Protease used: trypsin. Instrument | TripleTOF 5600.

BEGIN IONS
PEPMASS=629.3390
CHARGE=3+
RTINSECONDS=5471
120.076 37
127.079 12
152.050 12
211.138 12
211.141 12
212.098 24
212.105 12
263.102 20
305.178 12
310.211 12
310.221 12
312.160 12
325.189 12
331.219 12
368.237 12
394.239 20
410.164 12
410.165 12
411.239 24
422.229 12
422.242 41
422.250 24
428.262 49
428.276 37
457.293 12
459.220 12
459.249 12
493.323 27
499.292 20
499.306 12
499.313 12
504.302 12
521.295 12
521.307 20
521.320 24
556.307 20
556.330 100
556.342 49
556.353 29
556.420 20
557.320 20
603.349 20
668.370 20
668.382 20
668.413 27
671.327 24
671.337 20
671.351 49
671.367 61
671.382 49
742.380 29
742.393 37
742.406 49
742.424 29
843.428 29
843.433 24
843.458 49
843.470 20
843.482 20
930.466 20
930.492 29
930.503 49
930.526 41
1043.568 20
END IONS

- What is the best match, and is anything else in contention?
  1. PNPIVFFDITADGAPVGR - confident

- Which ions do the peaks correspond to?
  y4 at 428.262, y5 at 499.306, y6 at 556.330, y7 at 671.351, y8 at 742.380, y9 at 843.433, y9++ at 422.229, b2 at 212.105, b4 at 422.242, b5 at 521.307, b6 at 668.382, b8 at 930.466, b9 at 1043.568, y4-NH3 at 411.239, internal NPI at 325.189

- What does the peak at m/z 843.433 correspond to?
  Peak m/z 843.433 -> y9: the last 9 residues (TADGAPVGR), charge 1+.

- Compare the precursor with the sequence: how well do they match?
  The calculated m/z equals 629.3317; accordingly, the error equals +11.5 ppm.

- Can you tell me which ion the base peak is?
  Identity of m/z 556.330: y6 - the last 6 residues (GAPVGR), charge 1+.

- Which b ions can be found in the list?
  b2, b4, b5, b6, b8 and b9.